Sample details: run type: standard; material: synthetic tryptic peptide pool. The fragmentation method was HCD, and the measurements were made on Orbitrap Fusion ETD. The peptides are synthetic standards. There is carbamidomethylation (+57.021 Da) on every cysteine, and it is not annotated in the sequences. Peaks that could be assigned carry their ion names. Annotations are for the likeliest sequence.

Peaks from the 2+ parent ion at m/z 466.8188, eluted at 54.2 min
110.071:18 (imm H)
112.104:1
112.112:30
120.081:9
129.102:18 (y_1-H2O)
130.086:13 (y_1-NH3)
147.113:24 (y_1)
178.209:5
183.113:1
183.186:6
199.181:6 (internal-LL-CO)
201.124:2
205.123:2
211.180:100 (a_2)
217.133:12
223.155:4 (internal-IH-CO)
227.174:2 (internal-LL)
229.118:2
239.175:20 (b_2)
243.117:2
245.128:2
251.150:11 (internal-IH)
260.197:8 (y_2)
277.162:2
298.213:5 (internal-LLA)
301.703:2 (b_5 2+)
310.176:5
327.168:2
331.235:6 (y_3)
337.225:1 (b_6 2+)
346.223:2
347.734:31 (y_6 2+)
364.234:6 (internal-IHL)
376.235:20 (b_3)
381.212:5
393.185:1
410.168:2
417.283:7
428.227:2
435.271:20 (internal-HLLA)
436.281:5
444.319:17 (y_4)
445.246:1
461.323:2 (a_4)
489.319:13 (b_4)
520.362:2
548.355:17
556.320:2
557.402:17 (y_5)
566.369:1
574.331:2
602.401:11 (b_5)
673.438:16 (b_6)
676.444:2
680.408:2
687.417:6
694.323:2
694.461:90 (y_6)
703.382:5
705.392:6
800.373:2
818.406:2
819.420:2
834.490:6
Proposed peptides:
1. [+26.0157]-VIHLLALK	0.65